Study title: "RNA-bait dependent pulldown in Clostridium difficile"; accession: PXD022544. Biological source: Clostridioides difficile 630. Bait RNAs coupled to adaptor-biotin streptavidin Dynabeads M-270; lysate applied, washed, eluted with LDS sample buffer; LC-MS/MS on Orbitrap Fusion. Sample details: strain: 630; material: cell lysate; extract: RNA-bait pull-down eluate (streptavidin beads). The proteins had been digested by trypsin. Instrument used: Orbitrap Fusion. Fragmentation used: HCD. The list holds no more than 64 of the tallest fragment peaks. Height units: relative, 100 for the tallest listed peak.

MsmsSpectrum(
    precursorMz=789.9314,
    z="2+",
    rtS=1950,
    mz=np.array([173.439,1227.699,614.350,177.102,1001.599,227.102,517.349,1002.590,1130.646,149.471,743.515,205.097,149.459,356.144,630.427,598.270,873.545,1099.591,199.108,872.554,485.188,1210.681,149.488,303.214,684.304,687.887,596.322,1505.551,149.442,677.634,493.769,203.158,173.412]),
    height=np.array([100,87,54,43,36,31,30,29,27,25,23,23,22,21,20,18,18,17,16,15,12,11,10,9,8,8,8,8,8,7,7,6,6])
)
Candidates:
#1 GFFPEEELITLRK (firm, 99%)
Formula: C74H115N17O21; Theoretical neutral mass: 1577.8453 Da; Error: +1.8 ppm; Share of listed intensity explained: 64%; Organism: Clostridioides difficile; Neutral mass: 1577.848 Da
Interpreted peaks: 177.102 a2, 199.108 int. PE-CO, 205.097 b2, 227.102 int. PE, 303.214 y2, 356.144 int. PEE, 485.188 int. PEEE, 517.349 y4, 598.270 int. PEEEL, 614.350 y10 2+, 630.427 y5, 687.887 y11 2+, 743.515 y6, 872.554 y7, 1001.599 y8, 1130.646 y9, 1210.681 y10-NH3, 1227.699 y10